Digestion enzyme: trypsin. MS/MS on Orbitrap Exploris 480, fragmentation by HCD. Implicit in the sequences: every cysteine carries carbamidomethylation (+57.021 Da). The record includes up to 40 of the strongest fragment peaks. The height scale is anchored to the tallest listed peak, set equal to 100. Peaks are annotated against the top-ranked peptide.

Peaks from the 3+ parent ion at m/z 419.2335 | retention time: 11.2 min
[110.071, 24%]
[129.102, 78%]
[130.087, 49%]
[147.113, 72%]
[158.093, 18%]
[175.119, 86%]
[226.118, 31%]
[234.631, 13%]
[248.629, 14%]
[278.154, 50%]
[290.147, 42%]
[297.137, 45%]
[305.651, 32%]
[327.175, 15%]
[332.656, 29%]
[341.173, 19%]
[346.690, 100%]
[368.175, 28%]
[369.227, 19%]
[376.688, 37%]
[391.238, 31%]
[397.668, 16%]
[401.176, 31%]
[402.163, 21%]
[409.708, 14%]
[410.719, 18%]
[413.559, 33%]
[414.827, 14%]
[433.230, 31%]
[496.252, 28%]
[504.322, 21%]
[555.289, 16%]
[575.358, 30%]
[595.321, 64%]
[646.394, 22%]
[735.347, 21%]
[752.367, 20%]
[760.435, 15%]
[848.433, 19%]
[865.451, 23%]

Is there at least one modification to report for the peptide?
No.

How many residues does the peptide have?
Its length is 11 residues.

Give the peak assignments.
147.113 is y1 +K, 278.154 is y2 +M, 391.238 is y3 +I, 504.322 is y4 +I, 575.358 is y5 +A, 646.394 is y6 +A, 760.435 is y7 +N, 496.252 is b4, 248.629 is b4^2+, 305.651 is b5^2+ +N, 341.173 is b6^2+ +A, 752.367 is b7 +A, 376.688 is b7^2+, 865.451 is b8 +I, 433.230 is b8^2+, 555.289 is b10^2+ +IM, 129.102 is y1-H2O, 130.087 is y1-NH3, 297.137 is b5-NH3^2+, 332.656 is b6-NH3^2+, 735.347 is b7-NH3, 368.175 is b7-NH3^2+, 848.433 is b8-NH3, 413.559 is precursor-NH3^3+, 110.071 is immonium H

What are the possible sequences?
KETHNAAIIMK [confident]

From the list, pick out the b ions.
b4, b5, b6, b7, b8 and b10.